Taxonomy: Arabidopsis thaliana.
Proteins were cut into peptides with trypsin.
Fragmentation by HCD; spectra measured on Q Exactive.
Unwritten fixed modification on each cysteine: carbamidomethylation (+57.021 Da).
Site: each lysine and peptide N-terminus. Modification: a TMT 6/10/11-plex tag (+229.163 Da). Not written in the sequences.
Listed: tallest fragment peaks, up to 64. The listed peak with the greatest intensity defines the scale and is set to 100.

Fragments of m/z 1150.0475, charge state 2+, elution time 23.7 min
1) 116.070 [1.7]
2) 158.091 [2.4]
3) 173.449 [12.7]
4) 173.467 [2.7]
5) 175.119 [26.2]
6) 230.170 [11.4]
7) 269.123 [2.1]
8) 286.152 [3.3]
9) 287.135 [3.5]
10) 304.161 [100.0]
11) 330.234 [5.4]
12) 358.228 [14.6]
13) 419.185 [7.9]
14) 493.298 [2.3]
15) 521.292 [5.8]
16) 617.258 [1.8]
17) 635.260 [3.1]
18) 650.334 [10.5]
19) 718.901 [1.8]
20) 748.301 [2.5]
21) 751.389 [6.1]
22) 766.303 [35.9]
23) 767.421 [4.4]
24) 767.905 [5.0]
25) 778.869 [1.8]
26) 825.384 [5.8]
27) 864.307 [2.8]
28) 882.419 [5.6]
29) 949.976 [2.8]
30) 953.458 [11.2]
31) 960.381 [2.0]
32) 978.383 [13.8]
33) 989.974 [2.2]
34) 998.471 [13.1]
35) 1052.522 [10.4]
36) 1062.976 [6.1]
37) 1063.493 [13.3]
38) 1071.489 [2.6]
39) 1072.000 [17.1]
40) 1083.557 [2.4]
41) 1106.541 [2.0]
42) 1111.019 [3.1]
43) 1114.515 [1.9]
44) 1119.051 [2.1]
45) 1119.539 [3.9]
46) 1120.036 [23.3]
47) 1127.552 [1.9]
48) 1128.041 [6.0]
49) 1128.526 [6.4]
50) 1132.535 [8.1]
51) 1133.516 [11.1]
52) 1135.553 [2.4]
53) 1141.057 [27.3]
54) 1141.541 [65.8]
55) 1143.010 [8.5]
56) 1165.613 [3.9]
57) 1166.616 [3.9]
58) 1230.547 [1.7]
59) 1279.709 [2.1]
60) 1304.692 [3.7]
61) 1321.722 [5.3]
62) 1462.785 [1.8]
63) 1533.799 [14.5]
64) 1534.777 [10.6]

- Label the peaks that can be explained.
  158.091 y1-NH3, 175.119 y1, 230.170 intact tag, 286.152 y2-H2O, 287.135 y2-NH3, 304.161 y2, 330.234 a1, 358.228 b1, 419.185 y3, 493.298 a2, 521.292 b2, 617.258 y5-H2O, 635.260 y5, 650.334 b3, 751.389 b4, 766.303 y6, 825.384 y14²⁺, 864.307 y7-NH3, 882.419 b5, 953.458 b6, 978.383 y8, 998.471 b15²⁺, 1052.522 b7, 1141.541 parent-NH3²⁺, 1165.613 b8, 1166.616 b8 M+1, 1230.547 y10-NH3, 1304.692 b9-NH3, 1321.722 b9, 1533.799 b11

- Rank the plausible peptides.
  QYETMAVLRPDMSEDER
Probability: 99%

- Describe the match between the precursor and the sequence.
  Calc. m/z 1150.0484, error -0.8 ppm.

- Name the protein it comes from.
  Small ribosomal subunit protein bS6c (RPS6, Q8VY91), residues 102 to 118 (other genes whose proteins hold it: 1).

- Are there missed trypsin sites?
  It has none.